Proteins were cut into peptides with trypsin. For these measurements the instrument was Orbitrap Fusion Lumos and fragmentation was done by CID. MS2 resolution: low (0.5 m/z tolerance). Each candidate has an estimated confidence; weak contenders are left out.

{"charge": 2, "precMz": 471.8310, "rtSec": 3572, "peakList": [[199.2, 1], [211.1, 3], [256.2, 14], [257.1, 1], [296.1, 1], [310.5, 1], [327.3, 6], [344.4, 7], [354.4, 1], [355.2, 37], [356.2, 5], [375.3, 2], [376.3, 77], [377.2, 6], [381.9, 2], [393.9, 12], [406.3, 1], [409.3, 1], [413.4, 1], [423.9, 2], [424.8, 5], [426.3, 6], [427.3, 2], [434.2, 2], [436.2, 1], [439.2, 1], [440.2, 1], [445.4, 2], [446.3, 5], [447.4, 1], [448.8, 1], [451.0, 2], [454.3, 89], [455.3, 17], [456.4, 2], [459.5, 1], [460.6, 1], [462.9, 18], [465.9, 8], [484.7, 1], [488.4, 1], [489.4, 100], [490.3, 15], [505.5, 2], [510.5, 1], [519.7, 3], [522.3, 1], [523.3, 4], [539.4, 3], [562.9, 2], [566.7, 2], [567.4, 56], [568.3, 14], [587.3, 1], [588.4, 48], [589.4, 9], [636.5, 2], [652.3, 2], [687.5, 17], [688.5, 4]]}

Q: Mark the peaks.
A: {"376.3": "y(1)+ +K[TMT6plex]", "489.4": "y(2)+ +I", "588.4": "y(3)+ +V", "687.5": "y(4)+ +V", "344.4": "y(4)++", "393.9": "y(5)++ +V", "256.2": "b(3)+ +GVV", "355.2": "b(4)+ +V", "454.3": "b(5)+ +V", "567.4": "b(6)+ +I", "327.3": "a(4)+", "426.3": "a(5)+", "539.4": "a(6)+", "462.9": "precursor-H2O++", "356.2": "b(4)+ isotope", "377.2": "y(1)+ isotope", "455.3": "b(5)+ isotope", "490.3": "y(2)+ isotope", "568.3": "b(6)+ isotope", "589.4": "y(3)+ isotope", "688.5": "y(4)+ isotope"}

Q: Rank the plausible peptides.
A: GVVVVIK[TMT6plex] [near certain]

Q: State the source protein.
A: Large ribosomal subunit protein eL28 (RPL28, P46779), residues 59 to 65.